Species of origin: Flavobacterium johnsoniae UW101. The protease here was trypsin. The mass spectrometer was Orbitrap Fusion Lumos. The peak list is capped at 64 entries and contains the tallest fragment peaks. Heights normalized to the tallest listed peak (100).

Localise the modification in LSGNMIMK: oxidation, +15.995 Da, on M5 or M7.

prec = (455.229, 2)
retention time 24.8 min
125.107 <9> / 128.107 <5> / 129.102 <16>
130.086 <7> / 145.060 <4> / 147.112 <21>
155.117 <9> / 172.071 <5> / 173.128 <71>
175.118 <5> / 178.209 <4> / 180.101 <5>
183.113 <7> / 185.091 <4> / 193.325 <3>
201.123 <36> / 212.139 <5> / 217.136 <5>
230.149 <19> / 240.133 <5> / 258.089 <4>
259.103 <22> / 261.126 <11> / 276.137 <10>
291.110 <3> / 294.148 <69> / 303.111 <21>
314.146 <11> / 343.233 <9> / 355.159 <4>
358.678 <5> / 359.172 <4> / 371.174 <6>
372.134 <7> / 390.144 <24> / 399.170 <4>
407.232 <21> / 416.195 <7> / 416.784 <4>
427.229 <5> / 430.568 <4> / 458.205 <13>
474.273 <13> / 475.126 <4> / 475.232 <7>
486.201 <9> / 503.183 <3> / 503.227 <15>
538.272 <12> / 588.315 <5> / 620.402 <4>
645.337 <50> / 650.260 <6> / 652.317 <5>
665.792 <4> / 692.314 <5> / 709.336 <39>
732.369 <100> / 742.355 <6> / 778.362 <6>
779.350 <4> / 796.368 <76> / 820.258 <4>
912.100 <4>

M7 is the site: LSGNMIM[Oxidation]K. M7, not M5, is consistent with y2 at 294.148, y3 at 407.232 and b5 at 503.227.

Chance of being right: 0.99
Ion assignments: y7-CH4SO (732.37); y7 (796.37); a2 (173.13); y2 (294.15); y6-CH4SO (645.34); y6 (709.34); b2 (201.12); SGNM internal (390.14); SGN internal (259.10); y1 (147.11); y3 (407.23); GNM internal (303.11); a3 (230.15); y1-H2O (129.10); b5 (503.23); y4-CH4SO (474.27); y4 (538.27); y4-NH3++ (261.13); y2-H2O (276.14); b5-NH3 (486.20); y3-CH4SO (343.23); a5 (475.23); b2-H2O (183.11); GNMI internal (416.20); y1-NH3 (130.09); y7-H2O (778.36); y5 (652.32); y5-CH4SO (588.32); b3-H2O (240.13); GN internal (172.07); y6-NH3 (692.31); SG internal (145.06); b4-NH3 (355.16); NMI internal (359.17)